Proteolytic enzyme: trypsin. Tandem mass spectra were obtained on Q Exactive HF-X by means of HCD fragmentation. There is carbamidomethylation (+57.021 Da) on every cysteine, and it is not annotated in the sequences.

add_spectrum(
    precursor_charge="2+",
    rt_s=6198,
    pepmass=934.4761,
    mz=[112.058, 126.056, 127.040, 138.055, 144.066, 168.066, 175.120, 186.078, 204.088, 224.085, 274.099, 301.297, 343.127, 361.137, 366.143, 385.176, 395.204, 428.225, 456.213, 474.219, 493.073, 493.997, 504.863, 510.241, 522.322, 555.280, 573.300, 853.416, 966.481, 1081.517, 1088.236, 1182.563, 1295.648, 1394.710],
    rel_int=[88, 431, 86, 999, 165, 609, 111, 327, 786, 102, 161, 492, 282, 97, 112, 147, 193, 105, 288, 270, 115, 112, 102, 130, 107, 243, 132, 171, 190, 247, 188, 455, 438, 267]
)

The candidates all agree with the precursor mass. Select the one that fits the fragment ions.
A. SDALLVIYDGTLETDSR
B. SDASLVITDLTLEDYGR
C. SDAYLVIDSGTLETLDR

B = SDASLVITDLTLEDYGR.

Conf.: 0.99
Annotation:
* 175.120 = y1
* 274.099 = b3
* 343.127 = b4-H2O
* 361.137 = b4
* 395.204 = y3
* 456.213 = b5-H2O
* 474.219 = b5
* 555.280 = b6-H2O
* 853.416 = y7
* 966.481 = y8
* 1081.517 = y9
* 1182.563 = y10
* 1295.648 = y11
* 1394.710 = y12